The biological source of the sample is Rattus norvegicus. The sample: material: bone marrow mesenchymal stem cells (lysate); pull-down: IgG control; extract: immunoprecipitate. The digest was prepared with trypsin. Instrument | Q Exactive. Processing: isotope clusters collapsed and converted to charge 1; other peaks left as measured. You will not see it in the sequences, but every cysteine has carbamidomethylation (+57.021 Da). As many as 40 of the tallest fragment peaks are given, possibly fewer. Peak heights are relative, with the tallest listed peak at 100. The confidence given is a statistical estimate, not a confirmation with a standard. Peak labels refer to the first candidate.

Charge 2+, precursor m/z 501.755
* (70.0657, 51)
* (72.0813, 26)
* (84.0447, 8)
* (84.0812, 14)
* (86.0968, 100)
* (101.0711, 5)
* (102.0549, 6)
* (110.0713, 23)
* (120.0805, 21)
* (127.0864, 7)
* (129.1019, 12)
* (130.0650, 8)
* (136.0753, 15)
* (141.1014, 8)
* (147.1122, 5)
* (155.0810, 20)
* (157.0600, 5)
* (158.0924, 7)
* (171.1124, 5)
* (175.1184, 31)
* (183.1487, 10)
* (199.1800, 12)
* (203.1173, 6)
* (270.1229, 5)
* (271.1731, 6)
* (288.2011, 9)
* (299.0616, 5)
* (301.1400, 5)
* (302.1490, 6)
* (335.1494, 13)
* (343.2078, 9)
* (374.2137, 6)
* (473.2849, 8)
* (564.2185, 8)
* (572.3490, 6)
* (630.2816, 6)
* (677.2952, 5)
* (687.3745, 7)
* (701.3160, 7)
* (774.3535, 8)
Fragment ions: 175.1184 -> y1, 374.2137 -> y3, 473.2849 -> y4, 572.3490 -> y5, 687.3745 -> y6, 158.0924 -> y1-17, 102.0549 -> a1, 72.0813 -> imm. V, 84.0447 -> imm. E-18, 101.0711 -> imm. Q
Likeliest peptide: EWDVVQAR
Reliability: 0.99
Modifications: none; Molecular formula: C44H67N13O14; Monoisotopic mass: 1001.4930 Da; Share of listed intensity explained: 21%; Backbone bonds with an ion: 5 of 7; Precursor neutral mass: 1001.495 Da; Stretches of unproven order: E1-W2, Q6-A7